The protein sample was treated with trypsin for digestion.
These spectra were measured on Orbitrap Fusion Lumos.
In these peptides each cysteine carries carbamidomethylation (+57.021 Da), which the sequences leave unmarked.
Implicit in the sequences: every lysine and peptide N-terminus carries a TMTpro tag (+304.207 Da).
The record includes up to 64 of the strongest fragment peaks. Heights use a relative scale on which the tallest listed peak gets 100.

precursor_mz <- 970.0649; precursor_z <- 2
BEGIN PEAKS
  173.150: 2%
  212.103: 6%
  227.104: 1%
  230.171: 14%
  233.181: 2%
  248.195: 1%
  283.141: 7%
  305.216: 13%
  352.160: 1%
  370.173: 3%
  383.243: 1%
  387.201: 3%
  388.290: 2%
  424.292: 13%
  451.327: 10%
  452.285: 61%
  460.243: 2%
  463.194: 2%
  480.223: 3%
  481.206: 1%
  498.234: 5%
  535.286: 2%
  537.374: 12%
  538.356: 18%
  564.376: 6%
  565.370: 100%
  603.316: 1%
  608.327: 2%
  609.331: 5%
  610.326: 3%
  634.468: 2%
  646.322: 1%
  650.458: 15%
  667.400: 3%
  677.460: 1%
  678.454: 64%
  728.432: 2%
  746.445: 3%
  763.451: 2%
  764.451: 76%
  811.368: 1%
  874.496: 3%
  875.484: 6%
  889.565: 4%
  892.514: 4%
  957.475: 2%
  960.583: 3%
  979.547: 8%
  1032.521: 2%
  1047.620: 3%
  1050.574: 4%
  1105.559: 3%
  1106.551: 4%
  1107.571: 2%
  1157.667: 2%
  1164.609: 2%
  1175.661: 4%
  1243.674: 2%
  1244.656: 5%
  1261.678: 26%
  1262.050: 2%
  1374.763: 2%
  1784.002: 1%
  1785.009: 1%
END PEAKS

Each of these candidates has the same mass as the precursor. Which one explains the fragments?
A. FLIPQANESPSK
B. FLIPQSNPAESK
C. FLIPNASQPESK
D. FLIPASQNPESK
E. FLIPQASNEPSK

C, i.e. FLIPNASQPESK. Match counts for b and y ions: 8 for A, 9 for B, 16 for C, 11 for D and 10 for E.

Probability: 99%
Labelled peaks: y(1) 451.327; y(2) 538.356; y(3) 667.400; y(4) 764.451; y(5) 892.514; y(6) 979.547; y(7) 1050.574; y(8) 1164.609; y(9) 1261.678; y(10) 1374.763; b(1) 452.285; b(2) 565.370; b(3) 678.454; b(5) 889.565; b(6) 960.583; b(7) 1047.620; b(8) 1175.661; y(4)-18 746.445; y(5)-18 874.496; y(5)-17 875.484; y(9)-18 1243.674; y(9)-17 1244.656; b(8)-18 1157.667; a(1) 424.292; a(2) 537.374; a(3) 650.458; int(PN) 212.103; int(PE) 227.104; int(PNA) 283.141; int(PNAS) 370.173; int(PNASQ) 498.234; cleaved tag 305.216